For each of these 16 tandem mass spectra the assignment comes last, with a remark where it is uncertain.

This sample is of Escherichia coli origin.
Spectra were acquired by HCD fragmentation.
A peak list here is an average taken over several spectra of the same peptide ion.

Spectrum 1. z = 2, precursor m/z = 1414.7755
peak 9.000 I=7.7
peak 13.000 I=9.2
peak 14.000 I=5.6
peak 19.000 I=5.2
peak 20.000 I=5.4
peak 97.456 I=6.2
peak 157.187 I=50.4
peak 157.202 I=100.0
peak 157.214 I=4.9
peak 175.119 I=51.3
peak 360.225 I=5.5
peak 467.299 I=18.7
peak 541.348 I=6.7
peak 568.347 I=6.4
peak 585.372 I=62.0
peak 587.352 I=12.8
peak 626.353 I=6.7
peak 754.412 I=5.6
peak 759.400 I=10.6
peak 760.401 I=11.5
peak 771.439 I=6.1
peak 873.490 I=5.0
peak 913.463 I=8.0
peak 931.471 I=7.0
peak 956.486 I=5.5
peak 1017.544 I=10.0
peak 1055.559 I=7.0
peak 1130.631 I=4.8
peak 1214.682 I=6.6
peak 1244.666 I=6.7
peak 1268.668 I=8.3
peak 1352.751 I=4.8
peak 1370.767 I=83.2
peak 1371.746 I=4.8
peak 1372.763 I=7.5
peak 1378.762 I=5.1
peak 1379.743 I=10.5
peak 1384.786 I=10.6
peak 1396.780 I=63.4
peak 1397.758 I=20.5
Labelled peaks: 175.119 = y1 +R, 585.372 = y5, 771.439 = y7 +GE, 1214.682 = y12, 931.471 = b8, 467.299 = y4-NH3, 568.347 = y5-NH3, 754.412 = y7-NH3, 913.463 = b8-H2O, 1268.668 = b11-H2O, 1396.780 = b12-H2O, 1397.758 = b12-NH3
Rank 1: ISNMDEIKELIKLSGSVTVGETPVIR (confidence 0.60)

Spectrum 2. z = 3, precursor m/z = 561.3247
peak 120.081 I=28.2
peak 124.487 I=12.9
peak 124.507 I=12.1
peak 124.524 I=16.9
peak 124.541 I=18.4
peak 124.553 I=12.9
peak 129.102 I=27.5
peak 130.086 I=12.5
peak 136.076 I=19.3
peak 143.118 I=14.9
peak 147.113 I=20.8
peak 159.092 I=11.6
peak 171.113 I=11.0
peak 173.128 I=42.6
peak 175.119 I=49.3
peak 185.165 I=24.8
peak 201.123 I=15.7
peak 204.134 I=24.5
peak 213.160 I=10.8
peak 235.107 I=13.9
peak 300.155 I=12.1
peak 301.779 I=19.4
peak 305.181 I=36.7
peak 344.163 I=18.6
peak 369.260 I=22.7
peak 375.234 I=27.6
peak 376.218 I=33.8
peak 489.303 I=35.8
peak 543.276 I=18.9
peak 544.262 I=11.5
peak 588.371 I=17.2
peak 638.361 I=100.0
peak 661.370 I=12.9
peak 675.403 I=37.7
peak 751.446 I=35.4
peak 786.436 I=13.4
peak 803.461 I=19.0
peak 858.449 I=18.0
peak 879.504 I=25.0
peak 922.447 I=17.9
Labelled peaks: 147.113 = y1 +K, 204.134 = y2 +G, 305.181 = y3 +T, 376.218 = y4 +A, 489.303 = y5 +L, 588.371 = y6 +V, 675.403 = y7 +S, 803.461 = y8 +Q, 213.160 = b2 +IV, 369.260 = b3 +R, 638.361 = b6 +PGD, 751.446 = b7 +L, 879.504 = b8 +Q, 129.102 = y1-H2O, 130.086 = y1-NH3, 786.436 = y8-NH3, 185.165 = a2
Rank 1: IVRPGDLQQSVLATGK (confidence 0.99)
Modifications: none | Share of listed intensity explained: 53% | Species: Escherichia coli

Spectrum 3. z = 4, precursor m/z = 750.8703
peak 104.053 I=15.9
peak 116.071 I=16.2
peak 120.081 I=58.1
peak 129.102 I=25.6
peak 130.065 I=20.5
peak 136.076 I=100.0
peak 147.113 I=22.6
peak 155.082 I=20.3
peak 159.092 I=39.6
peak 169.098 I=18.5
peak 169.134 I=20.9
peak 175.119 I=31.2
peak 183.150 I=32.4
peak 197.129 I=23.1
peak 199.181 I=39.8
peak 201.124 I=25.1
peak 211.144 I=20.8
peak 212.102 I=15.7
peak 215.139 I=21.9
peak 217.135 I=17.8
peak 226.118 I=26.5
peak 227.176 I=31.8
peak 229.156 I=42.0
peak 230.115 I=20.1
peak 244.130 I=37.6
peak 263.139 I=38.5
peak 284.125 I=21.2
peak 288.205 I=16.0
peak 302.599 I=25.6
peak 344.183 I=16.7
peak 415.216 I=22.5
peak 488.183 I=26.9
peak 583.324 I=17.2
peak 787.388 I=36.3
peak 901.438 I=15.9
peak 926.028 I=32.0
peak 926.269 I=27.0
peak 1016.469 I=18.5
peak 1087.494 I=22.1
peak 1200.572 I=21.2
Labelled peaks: 175.119 = y1 +R, 288.205 = y2 +L, 787.388 = y7, 263.139 = y7 3+, 901.438 = y8 +N, 1016.469 = y9 +N[+0.9840], 1087.494 = y10 +A, 1200.572 = y11 +L, 227.176 = b2 +II, 199.181 = a2, 488.183 = internal-PGMSD, 104.053 = imm(M), 136.076 = imm(Y), 159.092 = imm(W)
Rank 1: IIVPGMSDIYPAEDLWLAN[+0.9840]NSMGSHLR (confidence 0.75); IIVPGMSDIYPAEDLWLANN[+0.9840]SMGSHLR (confidence 0.15)
Localization is not certain.
Species: Escherichia coli

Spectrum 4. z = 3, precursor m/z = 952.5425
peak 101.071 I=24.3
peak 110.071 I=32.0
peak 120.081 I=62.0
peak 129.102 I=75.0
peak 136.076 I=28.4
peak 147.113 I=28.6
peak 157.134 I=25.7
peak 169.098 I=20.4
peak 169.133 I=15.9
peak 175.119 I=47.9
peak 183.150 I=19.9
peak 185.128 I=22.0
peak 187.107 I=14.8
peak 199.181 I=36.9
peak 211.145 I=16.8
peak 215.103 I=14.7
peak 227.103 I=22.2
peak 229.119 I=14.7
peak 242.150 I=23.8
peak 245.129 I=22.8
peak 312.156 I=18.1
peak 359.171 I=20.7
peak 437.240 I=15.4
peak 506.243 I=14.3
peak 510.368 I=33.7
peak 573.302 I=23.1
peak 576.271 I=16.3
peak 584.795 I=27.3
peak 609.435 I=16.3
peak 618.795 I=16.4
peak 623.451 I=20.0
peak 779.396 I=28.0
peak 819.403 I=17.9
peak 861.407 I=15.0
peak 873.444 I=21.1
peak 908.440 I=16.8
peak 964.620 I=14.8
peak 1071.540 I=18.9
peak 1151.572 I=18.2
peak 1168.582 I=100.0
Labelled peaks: 147.113 = y1 +K, 861.407 = y7, 1071.540 = y9 +PL, 1168.582 = y10 +P, 584.795 = y10 2+, 510.368 = b5, 623.451 = b6 +L, 964.620 = b9 +VQN, 129.102 = y1-H2O, 1151.572 = y10-NH3, 199.181 = a2, 437.240 = internal-PPLE, 101.071 = imm(Q)
Rank 1: ILIGLLVQNPELATLVPPLENLDENK (confidence 0.90)
Modifications: none | Share of listed intensity explained: 41% | Species: Escherichia coli

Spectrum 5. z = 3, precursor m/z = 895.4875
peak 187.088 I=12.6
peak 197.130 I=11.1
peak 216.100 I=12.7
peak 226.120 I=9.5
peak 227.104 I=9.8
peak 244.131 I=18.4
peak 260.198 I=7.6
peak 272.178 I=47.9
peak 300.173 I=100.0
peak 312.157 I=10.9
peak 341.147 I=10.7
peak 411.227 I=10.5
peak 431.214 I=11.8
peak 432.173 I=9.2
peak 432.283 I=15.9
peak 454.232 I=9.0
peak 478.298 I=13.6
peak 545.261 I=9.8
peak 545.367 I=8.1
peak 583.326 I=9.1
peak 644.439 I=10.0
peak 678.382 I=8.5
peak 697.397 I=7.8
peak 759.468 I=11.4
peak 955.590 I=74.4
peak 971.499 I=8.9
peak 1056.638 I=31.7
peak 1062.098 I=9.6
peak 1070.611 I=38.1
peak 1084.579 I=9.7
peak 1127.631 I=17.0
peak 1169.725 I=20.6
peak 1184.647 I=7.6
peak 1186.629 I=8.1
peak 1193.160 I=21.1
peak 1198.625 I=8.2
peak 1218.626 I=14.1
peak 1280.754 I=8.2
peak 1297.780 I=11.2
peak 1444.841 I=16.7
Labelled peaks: 260.198 = y2 +IK, 432.283 = y4 +TA, 545.367 = y5 +I, 644.439 = y6 +V, 759.468 = y7 +D, 955.590 = y9 +PV, 478.298 = y9 2+, 1056.638 = y10 +T, 1169.725 = y11 +L, 1297.780 = y12 +Q, 1444.841 = y13 +F, 1070.611 = y19 2+, 1127.631 = y20 2+ +N, 1193.160 = y21 2+ +M, 300.173 = b2 +IW, 431.214 = b3 +M, 545.261 = b4 +N, 1280.754 = y12-NH3, 1062.098 = y19-NH3 2+, 1184.647 = y21-NH3 2+, 272.178 = a2, 197.130 = internal-PV, 312.157 = internal-PVD, 341.147 = internal-PNE, 411.227 = internal-PVDV, 432.173 = internal-WMN, 454.232 = internal-PNEL
Rank 1: IWMNPNELNKFQLTPVDVITAIK (confidence 0.99)
Modifications: none | Share of listed intensity explained: 80% | Species: Escherichia coli

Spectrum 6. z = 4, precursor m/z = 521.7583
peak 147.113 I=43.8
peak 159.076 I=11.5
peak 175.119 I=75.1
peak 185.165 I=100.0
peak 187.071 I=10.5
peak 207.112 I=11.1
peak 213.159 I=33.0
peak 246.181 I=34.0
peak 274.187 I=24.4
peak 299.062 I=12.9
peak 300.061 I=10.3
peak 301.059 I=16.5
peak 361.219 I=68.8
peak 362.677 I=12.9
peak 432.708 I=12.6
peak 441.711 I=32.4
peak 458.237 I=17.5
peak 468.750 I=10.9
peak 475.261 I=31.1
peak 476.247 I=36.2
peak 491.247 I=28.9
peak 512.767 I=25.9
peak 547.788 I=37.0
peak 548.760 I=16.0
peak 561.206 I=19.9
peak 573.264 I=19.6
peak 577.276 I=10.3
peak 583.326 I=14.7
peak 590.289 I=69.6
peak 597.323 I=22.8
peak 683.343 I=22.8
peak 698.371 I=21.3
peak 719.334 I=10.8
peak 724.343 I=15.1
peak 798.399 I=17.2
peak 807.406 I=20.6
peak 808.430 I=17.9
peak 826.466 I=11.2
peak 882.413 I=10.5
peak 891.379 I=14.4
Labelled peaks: 175.119 = y1 +R, 274.187 = y2 +V, 361.219 = y3 +S, 476.247 = y4 +N[+0.9840], 590.289 = y5 +N, 719.334 = y6 +E, 891.379 = y8 +N[+0.9840]G, 213.159 = b2 +IV, 468.750 = b9 2+, 547.788 = b11 2+ +TG, 597.323 = b12 2+ +V, 683.343 = b14 2+ +N[+0.9840]G, 458.237 = y4-H2O, 573.264 = y5-NH3, 185.165 = a2, 159.076 = internal-TG, 187.071 = internal-GE
Rank 1: IVAGSRSHQTGVN[+0.9840]GENN[+0.9840]SVR (confidence 0.60); IVAGSRSHQTGVN[+0.9840]GEN[+0.9840]NSVR (confidence 0.35)
Localization is not certain.
Species: Escherichia coli

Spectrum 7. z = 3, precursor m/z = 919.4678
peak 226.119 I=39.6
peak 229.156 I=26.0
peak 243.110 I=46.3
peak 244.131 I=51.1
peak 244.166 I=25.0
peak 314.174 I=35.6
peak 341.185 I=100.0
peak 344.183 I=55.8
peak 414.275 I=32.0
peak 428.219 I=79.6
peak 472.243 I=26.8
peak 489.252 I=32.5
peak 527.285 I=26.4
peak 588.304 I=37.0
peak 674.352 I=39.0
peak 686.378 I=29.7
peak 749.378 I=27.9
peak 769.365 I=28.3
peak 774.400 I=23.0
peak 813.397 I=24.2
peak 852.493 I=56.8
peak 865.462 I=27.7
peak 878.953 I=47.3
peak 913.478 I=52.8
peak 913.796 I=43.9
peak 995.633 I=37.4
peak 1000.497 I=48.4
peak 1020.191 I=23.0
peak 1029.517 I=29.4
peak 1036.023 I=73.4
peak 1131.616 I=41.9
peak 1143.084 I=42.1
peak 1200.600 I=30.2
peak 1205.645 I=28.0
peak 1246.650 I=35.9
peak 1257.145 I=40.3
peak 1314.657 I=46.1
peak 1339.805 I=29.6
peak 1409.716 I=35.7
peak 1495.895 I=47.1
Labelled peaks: 1131.616 = y9, 1246.650 = y10 +D, 1409.716 = y11 +Y, 878.953 = y14 2+ +PLH, 1036.023 = y17 2+ +ANE, 1143.084 = y19 2+ +TI, 1200.600 = y20 2+ +D, 1257.145 = y21 2+ +L, 1314.657 = y22 2+ +D, 244.131 = b2 +KD, 472.243 = b4 +LD, 686.378 = b6 +TI, 1000.497 = b9 +ANE, 674.352 = b12 2+ +PLH, 813.397 = b14 2+ +YD, 226.119 = b2-H2O, 913.478 = prec-H2O 3+, 913.796 = prec-NH3 3+, 314.174 = internal-EAL, 428.219 = internal-IANE
Rank 1: KDLDTIANEPLHYDWEALRESIK (confidence 0.90)
Modifications: none | Share of listed intensity explained: 54% | Species: Escherichia coli

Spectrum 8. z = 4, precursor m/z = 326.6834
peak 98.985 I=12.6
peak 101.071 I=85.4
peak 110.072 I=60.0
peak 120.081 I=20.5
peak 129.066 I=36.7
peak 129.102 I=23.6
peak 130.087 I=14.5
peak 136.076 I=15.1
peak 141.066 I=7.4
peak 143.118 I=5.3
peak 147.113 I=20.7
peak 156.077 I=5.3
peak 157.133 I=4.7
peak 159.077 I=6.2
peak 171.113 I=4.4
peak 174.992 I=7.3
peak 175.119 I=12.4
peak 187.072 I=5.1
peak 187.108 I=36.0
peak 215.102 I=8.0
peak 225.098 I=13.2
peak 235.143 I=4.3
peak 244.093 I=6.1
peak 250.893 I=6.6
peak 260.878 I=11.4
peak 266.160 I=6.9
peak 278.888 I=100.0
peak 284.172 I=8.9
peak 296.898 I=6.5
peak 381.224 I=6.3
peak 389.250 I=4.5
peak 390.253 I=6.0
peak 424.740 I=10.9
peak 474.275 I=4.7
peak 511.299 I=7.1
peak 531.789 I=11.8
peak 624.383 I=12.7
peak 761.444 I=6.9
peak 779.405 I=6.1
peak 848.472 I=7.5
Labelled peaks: 147.113 = y1 +K, 284.172 = y2 +H, 511.299 = y4 +NL, 624.383 = y5 +L, 761.444 = y6 +H, 381.224 = y6 2+, 848.472 = y7 +S, 424.740 = y7 2+, 474.275 = y8 2+ +V, 531.789 = y9 2+ +D, 171.113 = b2 +IG, 129.102 = y1-H2O, 130.087 = y1-NH3, 266.160 = y2-H2O, 143.118 = a2, 244.093 = internal-GAD, 110.072 = imm(H)
Rank 1: IGADVSHLNLHK (confidence 0.99)
Modifications: none | Share of listed intensity explained: 34% | Species: Escherichia coli

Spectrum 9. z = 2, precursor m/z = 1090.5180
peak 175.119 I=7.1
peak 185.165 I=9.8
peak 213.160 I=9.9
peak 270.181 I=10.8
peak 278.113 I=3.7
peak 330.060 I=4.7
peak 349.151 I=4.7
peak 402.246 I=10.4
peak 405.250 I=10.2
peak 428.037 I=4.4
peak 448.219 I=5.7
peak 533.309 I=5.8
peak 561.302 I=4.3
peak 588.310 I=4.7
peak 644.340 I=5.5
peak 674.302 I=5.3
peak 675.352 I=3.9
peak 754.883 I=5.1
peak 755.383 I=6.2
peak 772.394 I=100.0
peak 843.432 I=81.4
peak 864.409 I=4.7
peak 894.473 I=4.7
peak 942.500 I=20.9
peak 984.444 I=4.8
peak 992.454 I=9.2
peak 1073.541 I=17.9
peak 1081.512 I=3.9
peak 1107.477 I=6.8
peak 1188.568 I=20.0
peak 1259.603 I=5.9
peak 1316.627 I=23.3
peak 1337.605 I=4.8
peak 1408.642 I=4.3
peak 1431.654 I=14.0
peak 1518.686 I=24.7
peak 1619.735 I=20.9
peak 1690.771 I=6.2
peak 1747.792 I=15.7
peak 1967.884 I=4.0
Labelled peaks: 175.119 = y1 +R, 402.246 = y4 +GAV, 588.310 = y6 +GE, 772.394 = y8 +PS, 843.432 = y9 +A, 942.500 = y10 +V, 1073.541 = y11 +M, 1188.568 = y12 +D, 1259.603 = y13 +A, 1316.627 = y14 +G, 1431.654 = y15 +D, 1518.686 = y16 +S, 1619.735 = y17 +T, 1690.771 = y18 +A, 1747.792 = y19 +G, 1967.884 = y21 +GY, 984.444 = y21 2+, 213.160 = b2 +IV, 270.181 = b3 +G, 561.302 = b6 +YGA, 864.409 = b9 +TSD, 1337.605 = b14, 1408.642 = b15 +A, 644.340 = b7-H2O, 185.165 = a2, 533.309 = a6, 1081.512 = prec-H2O 2+, 278.113 = internal-GYG, 349.151 = internal-GYGA
Rank 1: IVGYGATSDGADMVAPSGEGAVR (confidence 0.99)
Modifications: none | Share of listed intensity explained: 87% | Species: Escherichia coli

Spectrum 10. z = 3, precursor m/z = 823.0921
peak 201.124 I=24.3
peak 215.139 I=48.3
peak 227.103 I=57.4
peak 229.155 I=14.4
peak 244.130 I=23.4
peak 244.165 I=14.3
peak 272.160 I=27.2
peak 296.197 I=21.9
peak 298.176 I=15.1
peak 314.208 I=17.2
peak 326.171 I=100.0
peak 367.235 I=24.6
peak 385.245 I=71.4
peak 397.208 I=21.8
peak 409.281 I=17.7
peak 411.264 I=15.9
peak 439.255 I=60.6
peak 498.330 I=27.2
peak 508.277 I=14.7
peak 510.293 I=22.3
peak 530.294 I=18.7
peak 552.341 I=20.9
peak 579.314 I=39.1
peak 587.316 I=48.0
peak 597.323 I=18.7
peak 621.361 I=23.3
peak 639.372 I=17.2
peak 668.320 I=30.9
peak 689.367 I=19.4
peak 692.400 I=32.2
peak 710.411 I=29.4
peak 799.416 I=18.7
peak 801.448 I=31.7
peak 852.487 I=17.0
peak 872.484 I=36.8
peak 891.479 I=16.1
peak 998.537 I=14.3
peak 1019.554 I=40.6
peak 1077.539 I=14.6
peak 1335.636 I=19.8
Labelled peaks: 530.294 = y6, 587.316 = y7 +G, 801.448 = y9 +IT, 872.484 = y10 +A, 1019.554 = y11 +F, 1077.539 = b9, 1335.636 = b12 +SNG, 668.320 = b12 2+, 201.124 = a2, 272.160 = internal-ITG
Rank 1: IDFTREPFASNGLFAITGPTGAGK (confidence 0.90)
Modifications: none | Share of listed intensity explained: 26% | Species: Escherichia coli

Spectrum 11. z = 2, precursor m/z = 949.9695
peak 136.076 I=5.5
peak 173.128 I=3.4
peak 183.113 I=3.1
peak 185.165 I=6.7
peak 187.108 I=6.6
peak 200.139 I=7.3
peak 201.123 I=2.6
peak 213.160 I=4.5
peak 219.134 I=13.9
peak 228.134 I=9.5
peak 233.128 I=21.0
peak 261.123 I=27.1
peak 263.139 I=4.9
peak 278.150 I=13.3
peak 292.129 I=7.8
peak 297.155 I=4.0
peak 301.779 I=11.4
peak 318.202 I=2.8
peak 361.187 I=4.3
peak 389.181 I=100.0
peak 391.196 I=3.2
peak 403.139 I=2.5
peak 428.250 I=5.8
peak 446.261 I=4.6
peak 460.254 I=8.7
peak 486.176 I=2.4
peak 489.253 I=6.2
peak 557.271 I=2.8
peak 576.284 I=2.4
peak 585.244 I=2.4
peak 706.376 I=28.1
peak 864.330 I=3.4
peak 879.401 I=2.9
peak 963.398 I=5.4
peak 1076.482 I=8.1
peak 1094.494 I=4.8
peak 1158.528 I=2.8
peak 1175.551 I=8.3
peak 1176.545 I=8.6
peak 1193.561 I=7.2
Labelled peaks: 219.134 = y2 +SL, 318.202 = y3 +V, 446.261 = y4 +Q, 706.376 = y6 +PY, 213.160 = b2 +IV, 879.401 = b9, 1094.494 = b11 +NT, 1193.561 = b12 +V, 201.123 = y2-H2O, 428.250 = y4-H2O, 1076.482 = b11-H2O, 1175.551 = b12-H2O, 185.165 = a2, 389.181 = internal-PYQ, 391.196 = internal-YQV, 403.139 = internal-C[+57.0215]GAN, 136.076 = imm(Y), 1176.545 = b12-H2O isotope
Rank 1: IVGGYTC[+57.0215]GANTVPYQVSL (confidence 0.90)
Modifications: carbamidomethylation on C7 | Share of listed intensity explained: 58%

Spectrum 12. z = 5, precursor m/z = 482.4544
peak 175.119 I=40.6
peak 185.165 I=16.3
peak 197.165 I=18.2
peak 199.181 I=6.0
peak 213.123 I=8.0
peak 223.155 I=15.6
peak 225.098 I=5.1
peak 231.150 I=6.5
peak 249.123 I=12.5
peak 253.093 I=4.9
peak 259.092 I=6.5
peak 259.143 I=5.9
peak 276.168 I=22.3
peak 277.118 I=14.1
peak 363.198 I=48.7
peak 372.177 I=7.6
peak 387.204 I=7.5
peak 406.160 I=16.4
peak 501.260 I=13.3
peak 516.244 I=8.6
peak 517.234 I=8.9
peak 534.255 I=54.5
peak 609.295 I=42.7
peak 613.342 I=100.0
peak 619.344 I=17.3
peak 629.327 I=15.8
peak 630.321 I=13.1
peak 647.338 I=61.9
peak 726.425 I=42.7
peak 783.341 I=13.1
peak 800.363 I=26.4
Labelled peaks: 175.119 = y1 +R, 363.198 = y3 +ST, 613.342 = y5 +LH, 726.425 = y6 +L, 276.168 = b2 +KF, 534.255 = b4 +EE, 647.338 = b5 +L, 259.143 = b2-NH3, 387.204 = b3-H2O, 516.244 = b4-H2O, 517.234 = b4-NH3, 629.327 = b5-H2O, 619.344 = a5, 225.098 = internal-HS, 249.123 = internal-FE-CO, 253.093 = internal-DH, 259.092 = internal-EE, 277.118 = internal-FE, 372.177 = internal-EEL, 406.160 = internal-FEE, 630.321 = b5-H2O isotope
Rank 1: KFEELVQTRNQGDHLLHSTR (confidence 0.90)
Modifications: none | Share of listed intensity explained: 76% | Species: Escherichia coli

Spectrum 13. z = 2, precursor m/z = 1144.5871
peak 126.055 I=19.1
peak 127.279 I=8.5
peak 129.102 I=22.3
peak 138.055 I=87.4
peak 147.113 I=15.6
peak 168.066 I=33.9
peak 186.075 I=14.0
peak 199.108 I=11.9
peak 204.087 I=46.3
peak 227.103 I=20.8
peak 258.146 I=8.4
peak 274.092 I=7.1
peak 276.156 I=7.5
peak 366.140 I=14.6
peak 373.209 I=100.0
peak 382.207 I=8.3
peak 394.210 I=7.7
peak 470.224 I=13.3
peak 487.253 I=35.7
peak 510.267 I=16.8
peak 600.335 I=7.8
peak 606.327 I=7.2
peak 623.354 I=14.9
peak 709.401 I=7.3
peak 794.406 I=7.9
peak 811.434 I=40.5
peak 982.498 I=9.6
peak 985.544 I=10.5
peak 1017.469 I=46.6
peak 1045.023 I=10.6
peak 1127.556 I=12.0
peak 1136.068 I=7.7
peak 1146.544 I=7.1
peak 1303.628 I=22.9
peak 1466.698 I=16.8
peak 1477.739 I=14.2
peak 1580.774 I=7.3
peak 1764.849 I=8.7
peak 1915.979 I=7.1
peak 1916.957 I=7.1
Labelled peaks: 147.113 = y1 +K, 276.156 = y2 +E, 373.209 = y3 +P, 487.253 = y4 +N, 600.335 = y5 +L, 811.434 = y7 +PN, 982.498 = y9 +GN, 1303.628 = y12 +GTY, 1466.698 = y13 +Y, 1764.849 = y16 +GQL, 1045.023 = y19 2+ +PNL, 709.401 = b7, 985.544 = b9 +LY, 1477.739 = b14, 1915.979 = b18, 129.102 = y1-H2O, 258.146 = y2-H2O, 470.224 = y4-NH3, 794.406 = y7-NH3, 1127.556 = y10-H2O, 394.210 = b4-NH3, 1136.068 = prec-NH3 2+, 199.108 = internal-PE-CO, 227.103 = internal-PE, 382.207 = internal-PNLG, 510.267 = internal-PNLGQ, 623.354 = internal-PNLGQL, 1916.957 = b18 isotope
Rank 1: KAPNLGQLYGTYGNPNLNPEK (confidence 0.99)
Modifications: none | Share of listed intensity explained: 61%

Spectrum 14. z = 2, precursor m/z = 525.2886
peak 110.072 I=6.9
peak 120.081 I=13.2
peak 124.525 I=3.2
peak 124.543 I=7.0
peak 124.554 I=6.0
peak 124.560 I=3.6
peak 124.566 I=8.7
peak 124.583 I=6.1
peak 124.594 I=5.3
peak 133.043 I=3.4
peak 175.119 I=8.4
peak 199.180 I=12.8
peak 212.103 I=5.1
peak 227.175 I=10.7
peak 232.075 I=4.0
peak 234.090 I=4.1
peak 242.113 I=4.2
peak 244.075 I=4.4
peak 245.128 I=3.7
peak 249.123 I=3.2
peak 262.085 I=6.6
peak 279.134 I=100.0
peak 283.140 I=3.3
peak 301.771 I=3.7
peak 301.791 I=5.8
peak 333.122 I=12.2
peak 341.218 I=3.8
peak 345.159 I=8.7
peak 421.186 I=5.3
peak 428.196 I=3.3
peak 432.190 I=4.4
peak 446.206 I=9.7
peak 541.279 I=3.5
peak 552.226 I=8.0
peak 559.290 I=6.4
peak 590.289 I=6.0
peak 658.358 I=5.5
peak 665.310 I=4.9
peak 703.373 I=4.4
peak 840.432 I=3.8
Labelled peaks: 279.134 = y2 +PY, 227.175 = b2 +IL, 658.358 = b6, 199.180 = a2, 333.122 = internal-TC[+57.0215]A, 345.159 = internal-C[+57.0215]AL, 432.190 = internal-VTC[+57.0215]A, 446.206 = internal-TC[+57.0215]AL, 133.043 = imm(C(cam))
Rank 1: ILVTC[+57.0215]ALPY (confidence 0.90)
Modifications: carbamidomethylation on C5 | Share of listed intensity explained: 50% | Species: Escherichia coli

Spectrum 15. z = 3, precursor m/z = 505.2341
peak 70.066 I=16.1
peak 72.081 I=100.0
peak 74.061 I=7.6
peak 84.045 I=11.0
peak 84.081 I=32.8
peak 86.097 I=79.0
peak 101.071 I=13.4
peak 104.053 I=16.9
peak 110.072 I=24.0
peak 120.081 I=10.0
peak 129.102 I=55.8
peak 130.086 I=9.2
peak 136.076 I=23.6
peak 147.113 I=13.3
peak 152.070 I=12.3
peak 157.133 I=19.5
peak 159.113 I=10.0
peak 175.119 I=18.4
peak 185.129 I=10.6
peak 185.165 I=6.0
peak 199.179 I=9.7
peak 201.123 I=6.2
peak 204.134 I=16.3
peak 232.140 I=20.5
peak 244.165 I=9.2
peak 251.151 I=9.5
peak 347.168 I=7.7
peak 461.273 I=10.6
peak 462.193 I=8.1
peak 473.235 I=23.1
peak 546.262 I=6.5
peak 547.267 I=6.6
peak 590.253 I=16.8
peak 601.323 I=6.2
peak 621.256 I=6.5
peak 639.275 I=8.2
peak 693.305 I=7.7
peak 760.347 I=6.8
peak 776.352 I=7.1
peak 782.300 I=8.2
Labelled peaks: 175.119 = y1 +R, 232.140 = y2 +G, 347.168 = y3 +D, 462.193 = y4 +D, 590.253 = y5 +Q, 776.352 = y7 +SV, 251.151 = b2 +IH, 639.275 = b6, 621.256 = b6-H2O, 72.081 = imm(V), 84.045 = imm(Q-NH3), 86.097 = imm(L/I), 101.071 = imm(Q), 110.072 = imm(H)
Rank 1: IHADN[+0.9840]SVSVQDDGR (confidence 0.99)
Modifications: deamidation on N5 | Share of listed intensity explained: 48% | Species: Escherichia coli

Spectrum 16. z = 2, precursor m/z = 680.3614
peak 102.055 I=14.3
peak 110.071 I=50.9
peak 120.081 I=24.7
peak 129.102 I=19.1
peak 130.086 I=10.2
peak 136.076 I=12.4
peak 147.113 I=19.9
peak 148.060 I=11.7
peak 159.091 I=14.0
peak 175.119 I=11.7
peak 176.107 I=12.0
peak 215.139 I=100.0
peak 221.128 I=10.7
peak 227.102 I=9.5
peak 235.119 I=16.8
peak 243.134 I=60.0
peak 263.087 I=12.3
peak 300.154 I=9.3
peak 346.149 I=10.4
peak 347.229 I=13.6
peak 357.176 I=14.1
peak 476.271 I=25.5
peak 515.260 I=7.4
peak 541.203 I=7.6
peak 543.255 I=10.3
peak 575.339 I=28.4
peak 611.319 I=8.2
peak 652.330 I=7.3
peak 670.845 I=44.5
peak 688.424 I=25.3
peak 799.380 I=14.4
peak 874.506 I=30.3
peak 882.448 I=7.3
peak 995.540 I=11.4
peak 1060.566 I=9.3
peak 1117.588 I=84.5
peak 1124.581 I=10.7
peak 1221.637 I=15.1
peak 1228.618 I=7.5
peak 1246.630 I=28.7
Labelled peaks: 147.113 = y1 +K, 347.229 = y3 +TV, 476.271 = y4 +E, 575.339 = y5 +V, 688.424 = y6 +L, 874.506 = y7 +W, 1060.566 = y9 +GE, 1117.588 = y10 +G, 1246.630 = y11 +E, 243.134 = b2 +IE, 300.154 = b3 +G, 357.176 = b4 +G, 129.102 = y1-H2O, 130.086 = y1-NH3, 1228.618 = y11-H2O, 215.139 = a2, 102.055 = imm(E), 159.091 = imm(W)
Rank 1: IEGGEWLVETVK (confidence 0.99)
Modifications: none | Share of listed intensity explained: 61%